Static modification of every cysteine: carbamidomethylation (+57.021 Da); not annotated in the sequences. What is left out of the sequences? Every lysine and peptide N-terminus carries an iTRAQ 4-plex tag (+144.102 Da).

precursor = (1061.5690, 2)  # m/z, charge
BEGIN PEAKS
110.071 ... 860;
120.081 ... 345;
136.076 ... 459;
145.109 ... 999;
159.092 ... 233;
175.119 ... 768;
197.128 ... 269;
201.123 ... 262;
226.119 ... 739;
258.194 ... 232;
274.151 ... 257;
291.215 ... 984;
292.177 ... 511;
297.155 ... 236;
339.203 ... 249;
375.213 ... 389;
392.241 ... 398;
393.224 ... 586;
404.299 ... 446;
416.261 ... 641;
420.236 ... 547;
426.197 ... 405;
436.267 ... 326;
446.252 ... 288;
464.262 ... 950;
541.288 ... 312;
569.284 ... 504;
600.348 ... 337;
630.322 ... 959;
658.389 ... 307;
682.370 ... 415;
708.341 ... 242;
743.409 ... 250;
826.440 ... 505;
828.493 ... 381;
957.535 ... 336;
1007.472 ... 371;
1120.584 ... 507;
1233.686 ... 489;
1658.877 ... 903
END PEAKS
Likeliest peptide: FTAPQAELYEAVLEIQR [secure]
Mods: only the fixed ones
Monoisotopic mass: 2121.1228 Da
Share of listed intensity explained: 52%
Bond coverage: 9 of 16
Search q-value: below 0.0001
Order taken from the database: P4-E7, L8-Y9, A11-V12, L13-E14, I15-Q16
Peak labels: 145.11 (whole tag), 464.26 (b(3)), 1658.88 (y(14)), 175.12 (y(1)), 226.12 (internal PQ), 416.26 (y(3)), 393.22 (b(2)), 292.18 (b(1)), 1233.69 (y(10)), 136.08 (imm. Y), 426.20 (internal PQAE), 375.21 (b(2)-H2O), 828.49 (y(7)), 120.08 (imm. F), 957.54 (y(8)), 436.27 (a(3)), 658.39 (y(5)), 446.25 (b(3)-H2O), 297.16 (internal APQ)

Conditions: Taxonomy: Mus musculus. Recorded for this sample: material: sperm; itraq mix: Cmtm4 knockout and wild type. The proteins had been digested by trypsin. Acquisition was done on Q Exactive.